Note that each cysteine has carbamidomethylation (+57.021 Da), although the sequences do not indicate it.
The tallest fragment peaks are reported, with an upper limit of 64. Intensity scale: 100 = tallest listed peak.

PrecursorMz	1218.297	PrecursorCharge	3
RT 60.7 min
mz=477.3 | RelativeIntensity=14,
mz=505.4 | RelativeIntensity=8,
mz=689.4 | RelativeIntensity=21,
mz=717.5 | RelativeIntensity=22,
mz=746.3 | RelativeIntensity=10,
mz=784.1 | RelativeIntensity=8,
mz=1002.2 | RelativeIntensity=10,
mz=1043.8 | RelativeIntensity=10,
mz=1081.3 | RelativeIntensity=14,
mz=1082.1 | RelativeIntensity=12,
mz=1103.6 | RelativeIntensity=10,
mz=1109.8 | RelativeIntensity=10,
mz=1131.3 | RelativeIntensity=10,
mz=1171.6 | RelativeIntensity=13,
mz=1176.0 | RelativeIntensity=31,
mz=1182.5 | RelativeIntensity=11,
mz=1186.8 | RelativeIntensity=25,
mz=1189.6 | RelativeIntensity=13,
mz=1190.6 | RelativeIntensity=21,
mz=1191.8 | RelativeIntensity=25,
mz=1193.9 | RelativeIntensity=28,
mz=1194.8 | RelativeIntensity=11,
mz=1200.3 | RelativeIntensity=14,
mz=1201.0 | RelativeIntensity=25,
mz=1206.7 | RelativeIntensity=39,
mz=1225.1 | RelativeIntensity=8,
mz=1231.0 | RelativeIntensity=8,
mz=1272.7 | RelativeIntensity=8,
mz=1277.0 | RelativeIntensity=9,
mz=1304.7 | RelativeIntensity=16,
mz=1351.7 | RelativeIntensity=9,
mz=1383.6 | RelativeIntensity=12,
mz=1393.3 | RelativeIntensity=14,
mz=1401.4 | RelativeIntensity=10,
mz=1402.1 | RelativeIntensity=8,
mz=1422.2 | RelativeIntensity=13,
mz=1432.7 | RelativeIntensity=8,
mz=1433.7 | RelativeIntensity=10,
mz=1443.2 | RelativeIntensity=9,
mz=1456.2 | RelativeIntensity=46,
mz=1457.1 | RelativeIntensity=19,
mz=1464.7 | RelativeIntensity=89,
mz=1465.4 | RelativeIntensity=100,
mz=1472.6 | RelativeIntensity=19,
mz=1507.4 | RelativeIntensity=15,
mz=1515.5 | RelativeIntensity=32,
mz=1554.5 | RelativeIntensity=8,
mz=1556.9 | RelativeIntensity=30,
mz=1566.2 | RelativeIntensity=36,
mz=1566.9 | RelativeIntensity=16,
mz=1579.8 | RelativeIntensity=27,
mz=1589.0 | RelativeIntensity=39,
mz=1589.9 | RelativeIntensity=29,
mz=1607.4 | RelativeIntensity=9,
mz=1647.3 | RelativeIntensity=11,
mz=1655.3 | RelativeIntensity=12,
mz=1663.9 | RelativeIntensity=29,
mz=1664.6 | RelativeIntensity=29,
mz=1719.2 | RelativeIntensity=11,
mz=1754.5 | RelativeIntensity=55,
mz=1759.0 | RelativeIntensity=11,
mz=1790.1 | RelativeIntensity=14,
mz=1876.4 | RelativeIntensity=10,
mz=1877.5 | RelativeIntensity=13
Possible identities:
#1 [Gln->pyro-Glu]-QSKPVTTPEEIAQVATISANGDKDIGNIISDAMKK | 90%
PTMs: cyclisation to pyroglutamate on the N-terminus | Calculated mass: 3651.8666 Da | Backbone bonds with an ion: 13 of 34 | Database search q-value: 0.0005 | Protein match: 60 kDa heat shock protein, mitochondrial (Hspd1, P63038) | Order not fixed by the main ion series: Q1-K3, P4-V5, P8-E9, E10-I11, A12-Q13, A15-S18, A19-D22, I25-D31, A32-K35
Peak labels:
y4: 477.3
y11: 1189.6
y12: 1304.7
y13: 1432.7
y17: 1790.1
y22++: 1131.3
y24++: 1231.0
y26++: 1351.7
y28++: 1464.7
y29++: 1515.5
y30++: 1566.2
y32+++: 1109.8
b14++: 746.3
b23+++: 784.1
b31++: 1589.0
y11-H2O: 1171.6
y30-H2O++: 1556.9
b5-H2O: 505.4
b17-H2O: 1759.0
b31-H2O++: 1579.8
b16 or y32++: 1663.9

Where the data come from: This one is from Mus musculus. Conditions of this sample: run type: fraction series; material: testis; extract: phosphopeptides, SCX-IMAC enrichment; fraction: 11. The protein sample was treated with trypsin for digestion. For these measurements the instrument was LTQ Orbitrap and fragmentation was done by CID. MS2 resolution: low (0.5 m/z tolerance).